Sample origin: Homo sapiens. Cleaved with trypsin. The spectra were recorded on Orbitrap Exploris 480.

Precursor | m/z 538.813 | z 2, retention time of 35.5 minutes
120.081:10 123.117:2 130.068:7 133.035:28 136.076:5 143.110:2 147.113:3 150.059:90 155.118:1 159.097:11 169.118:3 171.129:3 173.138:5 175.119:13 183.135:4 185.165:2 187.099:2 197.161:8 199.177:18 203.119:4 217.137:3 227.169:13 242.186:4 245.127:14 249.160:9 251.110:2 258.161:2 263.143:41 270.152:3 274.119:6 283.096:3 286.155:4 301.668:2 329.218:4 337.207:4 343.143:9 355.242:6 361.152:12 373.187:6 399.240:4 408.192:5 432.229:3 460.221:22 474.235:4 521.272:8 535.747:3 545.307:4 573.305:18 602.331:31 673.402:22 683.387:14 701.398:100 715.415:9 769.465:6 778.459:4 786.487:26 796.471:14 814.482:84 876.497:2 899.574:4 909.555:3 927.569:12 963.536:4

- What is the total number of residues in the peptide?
  9 residues in total.

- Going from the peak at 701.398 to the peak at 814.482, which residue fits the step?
  A residue mass of 113.084, that of leucine or isoleucine (L/I), matches the observed gap of 113.084.

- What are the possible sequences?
  KLSSWVLLM (confidence 99%)

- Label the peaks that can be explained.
  150.059 [y1], 242.186 [b2], 258.161 [WV-CO internal], 263.143 [y2], 274.119 [SW internal], 286.155 [WV internal], 301.668 [b5^2+], 329.218 [b3], 343.143 [SSW-H2O internal], 361.152 [SSW internal], 373.187 [SWV internal], 399.240 [WVL internal], 460.221 [SSWV internal], 474.235 [LSSW internal], 602.331 [b5], 673.402 [a6], 683.387 [b6-H2O], 701.398 [b6], 786.487 [a7], 796.471 [b7-H2O], 814.482 [b7], 899.574 [a8], 909.555 [b8-H2O], 927.569 [b8]

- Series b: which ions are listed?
  b2, b3, b5, b6, b7 and b8.